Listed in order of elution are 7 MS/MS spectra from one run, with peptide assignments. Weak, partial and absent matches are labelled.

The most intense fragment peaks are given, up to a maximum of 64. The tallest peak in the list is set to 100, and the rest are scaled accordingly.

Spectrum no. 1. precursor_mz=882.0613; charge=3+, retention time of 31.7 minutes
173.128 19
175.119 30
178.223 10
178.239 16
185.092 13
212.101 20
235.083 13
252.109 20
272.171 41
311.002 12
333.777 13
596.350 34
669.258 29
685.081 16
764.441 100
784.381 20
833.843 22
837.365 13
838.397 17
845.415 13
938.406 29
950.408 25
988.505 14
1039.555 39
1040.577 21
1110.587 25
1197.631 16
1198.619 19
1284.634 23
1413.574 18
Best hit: NHDSSQPTT(+79.97)PSQSSASSTPAPNLPR 0.55 or NHDSSQPT(+79.97)TPSQSSASSTPAPNLPR 0.15 or NHDSSQPTTPS(+79.97)QSSASSTPAPNLPR 0.10
The site of the modification is ambiguous.
Protein: Multivesicular body subunit 12B (Mvb12b, Q6KAU4)
Assigned peaks for the first candidate: y1 = 175.119, PS internal = 185.092, PN internal = 212.101, b2-NH3 = 235.083, b2 = 252.109, y2 = 272.171, y5 = 596.350, b6 = 669.258, y7 = 764.441, y10 = 1039.555, y11 = 1110.587, y12 = 1197.631

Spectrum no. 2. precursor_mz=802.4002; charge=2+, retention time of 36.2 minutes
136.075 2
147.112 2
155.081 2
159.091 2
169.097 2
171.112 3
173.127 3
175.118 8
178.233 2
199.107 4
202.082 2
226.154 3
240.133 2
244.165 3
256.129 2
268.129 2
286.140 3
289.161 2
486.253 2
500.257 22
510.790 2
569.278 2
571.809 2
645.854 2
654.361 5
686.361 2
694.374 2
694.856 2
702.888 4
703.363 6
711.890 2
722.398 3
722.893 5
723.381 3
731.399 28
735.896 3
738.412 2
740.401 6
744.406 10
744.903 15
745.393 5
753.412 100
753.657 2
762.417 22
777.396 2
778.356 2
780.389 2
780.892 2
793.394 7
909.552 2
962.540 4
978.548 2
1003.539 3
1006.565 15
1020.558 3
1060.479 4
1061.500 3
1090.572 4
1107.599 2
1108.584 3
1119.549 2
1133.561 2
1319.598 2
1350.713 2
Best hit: TPSISPVRVS(+79.97)PNNR 0.99
Calculated monoisotopic mass: 1602.7879 Da; Matched intensity: 50%; Protein: Catenin delta-2 (Ctnnd2, O35927)
Assigned peaks: a2 = 171.112, y1 = 175.118, b2 = 199.107, b3-H2O = 268.129, b3 = 286.140, y2 = 289.161, b5 = 486.253, y4 = 500.257, y9-H3PO4++ = 510.790, y5-H3PO4 = 569.278, y12-H3PO4++ = 654.361, y13-H3PO4++ = 702.888, precursor-H3PO4++ = 753.412, precursor-H2O++ = 793.394, b10-H3PO4 = 1006.565, y9-H3PO4 = 1020.558, y10-H3PO4 = 1107.599

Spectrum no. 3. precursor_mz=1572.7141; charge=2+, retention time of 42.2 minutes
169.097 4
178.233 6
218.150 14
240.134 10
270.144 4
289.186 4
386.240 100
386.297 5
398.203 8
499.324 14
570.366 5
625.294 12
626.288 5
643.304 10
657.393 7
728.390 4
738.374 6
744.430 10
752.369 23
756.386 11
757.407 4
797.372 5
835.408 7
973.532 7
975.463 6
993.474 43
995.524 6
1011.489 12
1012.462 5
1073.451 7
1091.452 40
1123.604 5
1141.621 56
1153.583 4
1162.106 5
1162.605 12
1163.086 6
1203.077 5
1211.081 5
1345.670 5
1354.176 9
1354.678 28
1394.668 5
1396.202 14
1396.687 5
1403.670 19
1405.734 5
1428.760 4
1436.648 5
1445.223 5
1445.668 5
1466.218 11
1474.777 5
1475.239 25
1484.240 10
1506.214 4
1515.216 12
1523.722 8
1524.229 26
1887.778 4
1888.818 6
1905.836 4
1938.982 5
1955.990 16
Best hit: S(+79.97)ATPATDGRAT(+79.97)PATEESTVPATQSSALPAAK 0.80
Assigned peaks: PA internal = 169.097, y2 = 218.150, PAA internal = 240.134, ATP internal = 270.144, y3 = 289.186, y4 = 386.240, PATQ internal = 398.203, y5 = 499.324, y6 = 570.366, y7 = 657.393, y8 = 744.430, y10 = 973.532, b11-H3PO4 = 1091.452, y12-H2O = 1123.604, y12 = 1141.621, y24-H3PO4++ = 1162.106, y24-H3PO4++ isotope = 1162.605, y24++ = 1211.081, y28-H3PO4++ = 1354.176, y28-H3PO4++ isotope = 1354.678, y28-NH3++ = 1394.668, y15 = 1428.760, precursor-H3PO4++ = 1523.722, precursor-H3PO4++ isotope = 1524.229, b19-H3PO4 = 1905.836, y20-NH3 = 1938.982, y20 = 1955.990

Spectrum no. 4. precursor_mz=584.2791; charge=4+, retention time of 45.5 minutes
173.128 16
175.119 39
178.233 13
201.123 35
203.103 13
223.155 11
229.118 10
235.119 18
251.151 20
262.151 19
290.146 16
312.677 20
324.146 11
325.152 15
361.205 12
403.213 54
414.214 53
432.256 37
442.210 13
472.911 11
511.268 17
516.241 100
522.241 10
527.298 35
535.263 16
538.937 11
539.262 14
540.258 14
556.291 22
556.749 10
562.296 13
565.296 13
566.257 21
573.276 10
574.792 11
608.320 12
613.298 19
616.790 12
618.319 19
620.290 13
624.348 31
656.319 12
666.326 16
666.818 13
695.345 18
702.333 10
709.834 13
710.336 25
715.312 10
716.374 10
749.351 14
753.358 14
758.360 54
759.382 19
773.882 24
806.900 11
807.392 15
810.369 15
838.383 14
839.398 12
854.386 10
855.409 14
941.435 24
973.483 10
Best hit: LYHLPPPSVGPHSTAS(+79.97)PPEDR 0.95
Calculated monoisotopic mass: 2333.0842 Da; Matched intensity: 44%; Protein: Neuron navigator 1 (Nav1, Q8CH77)
Assigned peaks: y1 = 175.119, HL-CO internal = 223.155, PH internal = 235.119, HL internal = 251.151, y2 = 290.146, b5++ = 312.677, b6++ = 361.205, b3 = 414.214, YHLP internal = 511.268, y4 = 516.241, b4 = 527.298, y5 = 613.298, y12-H3PO4++ = 616.790, b5 = 624.348, y13-H3PO4++ = 666.326, y14-H3PO4++ = 709.834, y13++ = 715.312, y7-H3PO4 = 753.358, y15-H3PO4++ = 758.360, y17-H3PO4++ = 855.409, y9-H3PO4 = 941.435

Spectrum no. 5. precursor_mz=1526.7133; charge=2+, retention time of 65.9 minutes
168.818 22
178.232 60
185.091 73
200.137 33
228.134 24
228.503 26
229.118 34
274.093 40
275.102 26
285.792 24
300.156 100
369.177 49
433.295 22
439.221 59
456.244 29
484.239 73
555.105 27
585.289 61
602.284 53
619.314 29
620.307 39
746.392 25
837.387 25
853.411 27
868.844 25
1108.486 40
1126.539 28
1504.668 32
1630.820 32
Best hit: QVVEYYASQGISPGAPRPST(+79.97)PAMTPSPSP 0.45 or QVVEYYASQGIS(+79.97)PGAPRPSTPAMTPSPSP 0.25 or QVVEYYASQGISPGAPRPS(+79.97)TPAMTPSPSP 0.15
The site of the modification is ambiguous.
Protein: Copine-6 (Cpne6, Q9Z140)
Assigned peaks for the first candidate: y2-H2O = 185.091, a2 = 200.137, b2 = 228.134, VE internal = 229.118, y3 = 300.156, y4-H2O = 369.177, b4-NH3 = 439.221, b4 = 456.244, y5 = 484.239, y6 = 585.289, b5-NH3 = 602.284, b5 = 619.314, b7 = 853.411, b10-NH3 = 1108.486

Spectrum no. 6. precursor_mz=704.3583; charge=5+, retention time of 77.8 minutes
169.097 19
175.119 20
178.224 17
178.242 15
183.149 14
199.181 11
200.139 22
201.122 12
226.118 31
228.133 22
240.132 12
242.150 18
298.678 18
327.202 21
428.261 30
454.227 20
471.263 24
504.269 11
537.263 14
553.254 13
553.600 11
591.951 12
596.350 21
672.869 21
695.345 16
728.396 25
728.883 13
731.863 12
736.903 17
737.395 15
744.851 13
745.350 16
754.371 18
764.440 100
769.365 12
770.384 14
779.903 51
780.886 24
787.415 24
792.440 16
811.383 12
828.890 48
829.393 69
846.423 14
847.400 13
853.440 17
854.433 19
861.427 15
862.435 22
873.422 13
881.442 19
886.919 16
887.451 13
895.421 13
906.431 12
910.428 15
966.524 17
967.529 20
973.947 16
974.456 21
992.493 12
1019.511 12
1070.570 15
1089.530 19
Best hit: SSPQLDPLRKS(+79.97)PTMEQAVQTASAHLPAPAPVGR 0.20 or SS(+79.97)PQLDPLRKSPTMEQAVQTASAHLPAPAPVGR 0.20 or S(+79.97)SPQLDPLRKSPTMEQAVQTASAHLPAPAPVGR 0.10
The site of the modification is ambiguous.
Assigned peaks for the first candidate: y1 = 175.119, APA internal = 240.132, y6++ = 298.678, y4 = 428.261, PQLD internal = 454.227, y6 = 596.350, y14++ = 672.869, y15++ = 736.903, y8 = 764.440, b17++ = 973.947, b17++ isotope = 974.456

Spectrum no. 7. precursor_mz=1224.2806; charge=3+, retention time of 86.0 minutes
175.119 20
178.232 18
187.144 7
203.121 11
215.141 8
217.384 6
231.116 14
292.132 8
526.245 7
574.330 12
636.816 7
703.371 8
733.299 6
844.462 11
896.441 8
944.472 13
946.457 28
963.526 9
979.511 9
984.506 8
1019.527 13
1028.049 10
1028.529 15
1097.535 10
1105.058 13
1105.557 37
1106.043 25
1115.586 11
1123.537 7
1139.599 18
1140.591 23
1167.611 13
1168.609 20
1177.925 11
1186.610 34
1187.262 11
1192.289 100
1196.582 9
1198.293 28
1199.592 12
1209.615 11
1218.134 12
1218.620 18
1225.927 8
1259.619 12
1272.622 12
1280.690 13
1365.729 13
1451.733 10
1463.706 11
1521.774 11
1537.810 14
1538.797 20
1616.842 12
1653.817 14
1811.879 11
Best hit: VMLTNIQNRS(+79.97)PKPGPAPHDQELGFFLETGLQR 0.80 or VMLT(+79.97)NIQNRSPKPGPAPHDQELGFFLETGLQR 0.10
The site of the modification is ambiguous.
Protein: Tetratricopeptide repeat protein 7B (Ttc7b, E9Q6P5)
Assigned peaks for the first candidate: y1 = 175.119, a2 = 203.121, b2 = 231.116, y5 = 574.330, y6 = 703.371, y8 = 963.526, y17++ = 979.511, y20++ = 1105.058, b10-H3PO4 = 1139.599, y10 = 1167.611, precursor-NH3+++ = 1218.620, b23-NH3++ = 1272.622, y11 = 1280.690, y13 = 1537.810

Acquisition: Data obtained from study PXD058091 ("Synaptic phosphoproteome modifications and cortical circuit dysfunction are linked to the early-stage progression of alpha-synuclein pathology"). The sample under study is from Mus musculus. The sample: strain: C57; material: sensorimotor cortex homogenate; treatment: alpha-synuclein preformed fibrils; time: 3 months post-injection; extract: phosphopeptide enrichment (PolyMAC). The peptides result from digestion with trypsin. Run on Orbitrap Fusion Lumos, fragmented with HCD.